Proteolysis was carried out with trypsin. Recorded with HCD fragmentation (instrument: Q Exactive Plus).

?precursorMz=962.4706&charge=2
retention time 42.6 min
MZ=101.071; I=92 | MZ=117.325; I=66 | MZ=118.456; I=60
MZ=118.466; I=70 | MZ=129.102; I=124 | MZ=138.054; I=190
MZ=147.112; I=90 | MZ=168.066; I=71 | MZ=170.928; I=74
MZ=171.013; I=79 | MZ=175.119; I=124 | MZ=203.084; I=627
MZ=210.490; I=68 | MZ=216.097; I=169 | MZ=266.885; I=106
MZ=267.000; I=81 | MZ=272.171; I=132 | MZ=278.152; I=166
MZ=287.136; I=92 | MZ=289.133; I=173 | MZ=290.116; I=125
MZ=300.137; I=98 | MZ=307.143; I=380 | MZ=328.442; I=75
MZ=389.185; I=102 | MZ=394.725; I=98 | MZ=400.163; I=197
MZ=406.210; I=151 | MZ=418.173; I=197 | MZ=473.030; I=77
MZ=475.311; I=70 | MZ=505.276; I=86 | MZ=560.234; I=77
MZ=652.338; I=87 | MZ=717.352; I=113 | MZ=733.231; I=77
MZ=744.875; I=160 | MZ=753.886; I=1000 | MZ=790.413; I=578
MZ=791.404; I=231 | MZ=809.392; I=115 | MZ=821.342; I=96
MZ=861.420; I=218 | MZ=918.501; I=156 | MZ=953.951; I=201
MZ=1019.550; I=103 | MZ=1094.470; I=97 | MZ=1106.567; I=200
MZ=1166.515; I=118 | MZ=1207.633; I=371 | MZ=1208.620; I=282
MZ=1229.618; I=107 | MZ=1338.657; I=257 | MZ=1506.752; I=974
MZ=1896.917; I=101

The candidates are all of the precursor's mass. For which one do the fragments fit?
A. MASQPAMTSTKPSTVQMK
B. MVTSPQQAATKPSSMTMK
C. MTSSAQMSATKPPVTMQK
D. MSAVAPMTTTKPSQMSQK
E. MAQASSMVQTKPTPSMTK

The peptide is MASQPAMTSTKPSTVQMK (A). The matched b and y ions number 16 for A, 2 for B, 2 for C, 3 for D and 3 for E.

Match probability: 99%
Matched peaks:
  101.071 imm. Q
  129.102 y1-H2O
  147.112 y1
  203.084 b2
  216.097 internal SQ
  278.152 y2
  287.136 internal ASQ
  290.116 b3
  300.137 internal PAM
  389.185 y3-NH3
  400.163 b4-H2O
  406.210 y3
  418.173 b4
  505.276 y4
  744.875 y14-H2O++
  753.886 y14++
  790.413 y7
  809.392 y15-NH3++
  861.420 y16++
  918.501 y8
  953.951 precursor-NH3++
  1019.550 y9
  1106.567 y10
  1207.633 y11
  1338.657 y12
  1506.752 y14